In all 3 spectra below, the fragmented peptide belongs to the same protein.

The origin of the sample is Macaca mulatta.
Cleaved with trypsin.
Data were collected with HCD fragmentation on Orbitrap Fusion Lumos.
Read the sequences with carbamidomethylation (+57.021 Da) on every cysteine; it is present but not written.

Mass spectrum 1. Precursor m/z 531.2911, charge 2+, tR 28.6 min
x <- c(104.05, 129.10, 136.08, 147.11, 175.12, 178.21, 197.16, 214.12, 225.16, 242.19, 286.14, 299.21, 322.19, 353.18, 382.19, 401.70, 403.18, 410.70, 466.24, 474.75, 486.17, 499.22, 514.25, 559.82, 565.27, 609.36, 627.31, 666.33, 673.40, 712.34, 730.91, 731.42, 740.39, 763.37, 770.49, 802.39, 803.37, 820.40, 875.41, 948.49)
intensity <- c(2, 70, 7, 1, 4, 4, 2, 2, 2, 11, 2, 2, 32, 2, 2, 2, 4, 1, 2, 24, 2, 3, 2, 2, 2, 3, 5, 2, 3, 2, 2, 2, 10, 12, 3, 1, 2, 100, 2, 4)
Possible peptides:
#1 IKGPTQDFR (99%)
Peak assignments:
175.12: y1 +R
322.19: y2 +F
565.27: y4 +QD
666.33: y5 +T
763.37: y6 +P
382.19: y6++
820.40: y7 +G
410.70: y7++
948.49: y8 +K
474.75: y8++
242.19: b2 +IK
299.21: b3 +G
740.39: b7
802.39: y7-H2O
803.37: y7-NH3
401.70: y7-H2O++
466.24: y8-NH3++
225.16: b2-NH3

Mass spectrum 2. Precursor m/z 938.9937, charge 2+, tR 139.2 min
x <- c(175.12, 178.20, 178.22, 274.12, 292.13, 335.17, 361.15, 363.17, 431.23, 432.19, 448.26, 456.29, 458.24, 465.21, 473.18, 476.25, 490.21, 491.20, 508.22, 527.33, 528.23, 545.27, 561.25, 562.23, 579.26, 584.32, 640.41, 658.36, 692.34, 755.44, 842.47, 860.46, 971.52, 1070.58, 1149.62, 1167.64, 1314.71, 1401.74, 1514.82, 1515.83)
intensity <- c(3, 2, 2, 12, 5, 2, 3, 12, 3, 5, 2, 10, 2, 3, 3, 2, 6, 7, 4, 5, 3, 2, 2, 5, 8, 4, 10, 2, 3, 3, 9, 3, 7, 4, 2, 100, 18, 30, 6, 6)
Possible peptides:
#1 GSFALSFPVESDIAPIAR (99%)
Peak assignments:
175.12: y1 +R
456.29: y4 +PIA
527.33: y5 +A
640.41: y6 +I
755.44: y7 +D
842.47: y8 +S
971.52: y9 +E
1070.58: y10 +V
1167.64: y11 +P
584.32: y11++
1314.71: y12 +F
1401.74: y13 +S
1514.82: y14 +L
292.13: b3 +GSF
363.17: b4 +A
476.25: b5 +L
1149.62: y11-H2O
274.12: b3-H2O
458.24: b5-H2O
545.27: b6-H2O
692.34: b7-H2O
335.17: a4
448.26: a5
431.23: int SFPV
528.23: int PVESD
1515.83: y14 iso1

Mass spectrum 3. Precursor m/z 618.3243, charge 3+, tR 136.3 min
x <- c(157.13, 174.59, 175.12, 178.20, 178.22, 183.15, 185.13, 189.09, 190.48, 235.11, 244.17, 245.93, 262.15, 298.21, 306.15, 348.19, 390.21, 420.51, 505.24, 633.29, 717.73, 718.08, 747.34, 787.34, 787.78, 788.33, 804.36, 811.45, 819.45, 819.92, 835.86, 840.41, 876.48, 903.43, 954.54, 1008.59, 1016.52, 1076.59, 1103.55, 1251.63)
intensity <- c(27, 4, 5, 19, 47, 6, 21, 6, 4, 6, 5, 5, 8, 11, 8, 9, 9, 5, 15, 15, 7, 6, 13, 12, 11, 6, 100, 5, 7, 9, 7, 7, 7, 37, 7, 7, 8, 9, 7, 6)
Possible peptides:
#1 ALLAYAFSLVGNQDQSR (99%)
Peak assignments:
175.12: y1 +R
262.15: y2 +S
390.21: y3 +Q
505.24: y4 +D
633.29: y5 +Q
747.34: y6 +N
804.36: y7 +G
903.43: y8 +V
1016.52: y9 +L
1103.55: y10 +S
185.13: b2 +AL
298.21: b3 +L
787.34: y7-NH3
819.45: b8-H2O
157.13: a2
235.11: int AY
306.15: int AYA
348.19: int LAY

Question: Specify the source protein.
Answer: PZP alpha-2-macroglobulin like (LOC100430319, A0A1D5QF45).

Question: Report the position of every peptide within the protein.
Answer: IKGPTQDFR (106-114), GSFALSFPVESDIAPIAR (518-535), ALLAYAFSLVGNQDQSR (1155-1171).

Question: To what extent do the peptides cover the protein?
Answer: Of 1483 residues, they cover 44 (3%).